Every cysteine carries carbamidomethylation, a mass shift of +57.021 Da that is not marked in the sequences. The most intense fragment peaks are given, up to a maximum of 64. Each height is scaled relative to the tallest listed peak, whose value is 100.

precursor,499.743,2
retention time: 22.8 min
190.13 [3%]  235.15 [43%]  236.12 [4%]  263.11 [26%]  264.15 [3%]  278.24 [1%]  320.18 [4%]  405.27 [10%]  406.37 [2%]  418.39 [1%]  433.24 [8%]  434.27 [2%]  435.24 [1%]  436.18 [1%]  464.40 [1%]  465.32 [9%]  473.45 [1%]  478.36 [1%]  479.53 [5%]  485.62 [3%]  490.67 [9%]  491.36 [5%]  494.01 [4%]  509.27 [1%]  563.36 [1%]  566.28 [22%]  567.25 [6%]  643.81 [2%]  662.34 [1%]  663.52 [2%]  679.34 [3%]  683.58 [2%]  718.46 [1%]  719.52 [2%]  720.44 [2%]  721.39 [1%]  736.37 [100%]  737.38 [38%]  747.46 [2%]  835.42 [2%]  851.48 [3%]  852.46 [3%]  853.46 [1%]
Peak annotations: [(566.28, "y5+"), (679.34, "y6+ +I"), (736.37, "y7+ +G"), (263.11, "b2+ +YV"), (320.18, "b3+ +G"), (433.24, "b4+ +I"), (235.15, "a2+"), (405.27, "a4+"), (490.67, "precursor-H2O++"), (434.27, "b4+ iso1"), (567.25, "y5+ iso1"), (737.38, "y7+ iso1")]
Candidates:
  YVGIGCAMK 99%
Modified residues: only the fixed ones
Formula: C43H71N11O12S2
Theoretical neutral mass: 997.4725 Da
Bonds covered: 3 of 8
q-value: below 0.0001
Precursor neutral mass: 997.471 Da

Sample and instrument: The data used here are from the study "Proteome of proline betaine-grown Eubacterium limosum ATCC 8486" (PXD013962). The sample was sourced from Eubacterium limosum. Experimental condition: strain: ATCC 8486; material: cells; medium: defined medium with 50 mM proline betaine; treatment: growth substrate proline betaine. The digestion used trypsin. Mass spectrometer used: Orbitrap Fusion. Fragments were measured at unit resolution, so match them within 0.5 m/z.